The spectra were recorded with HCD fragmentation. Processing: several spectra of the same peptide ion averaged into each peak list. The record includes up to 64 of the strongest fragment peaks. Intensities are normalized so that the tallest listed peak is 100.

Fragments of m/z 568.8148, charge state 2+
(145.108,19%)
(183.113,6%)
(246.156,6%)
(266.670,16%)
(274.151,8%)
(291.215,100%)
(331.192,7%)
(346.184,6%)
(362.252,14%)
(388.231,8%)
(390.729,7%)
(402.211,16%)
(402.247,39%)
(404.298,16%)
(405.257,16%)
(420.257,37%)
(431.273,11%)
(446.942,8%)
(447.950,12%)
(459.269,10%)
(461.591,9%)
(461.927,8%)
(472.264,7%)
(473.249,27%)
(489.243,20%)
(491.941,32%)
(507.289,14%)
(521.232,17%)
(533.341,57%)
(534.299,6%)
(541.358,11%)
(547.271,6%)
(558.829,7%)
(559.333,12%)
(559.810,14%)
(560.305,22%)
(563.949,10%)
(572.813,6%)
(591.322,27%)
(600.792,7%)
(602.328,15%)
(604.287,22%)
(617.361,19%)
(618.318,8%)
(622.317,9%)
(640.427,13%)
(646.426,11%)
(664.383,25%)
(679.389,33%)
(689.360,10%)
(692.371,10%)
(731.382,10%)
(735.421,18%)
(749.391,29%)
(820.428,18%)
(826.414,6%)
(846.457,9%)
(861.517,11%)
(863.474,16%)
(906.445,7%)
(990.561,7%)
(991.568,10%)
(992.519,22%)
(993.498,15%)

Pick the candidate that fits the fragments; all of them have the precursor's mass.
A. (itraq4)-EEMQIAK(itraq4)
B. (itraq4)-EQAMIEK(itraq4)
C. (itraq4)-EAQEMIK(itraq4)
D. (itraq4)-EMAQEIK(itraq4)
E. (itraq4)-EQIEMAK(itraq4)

B
Matched b and y ion counts: 4 for A, 10 for B, 6 for C, 7 for D and 7 for E.

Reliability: confident, 99%
Ion assignments:
* 145.108 = whole tag
* 246.156 = a1+
* 274.151 = b1+
* 291.215 = y1+
* 402.211 = b2+
* 402.247 = y2-H2O+
* 420.257 = y2+
* 473.249 = b3+
* 533.341 = y3+
* 559.810 = precursor-H2O++
* 560.305 = precursor-NH3++
* 604.287 = b4+
* 664.383 = y4+
* 735.421 = y5+
* 846.457 = y6-NH3+
* 863.474 = y6+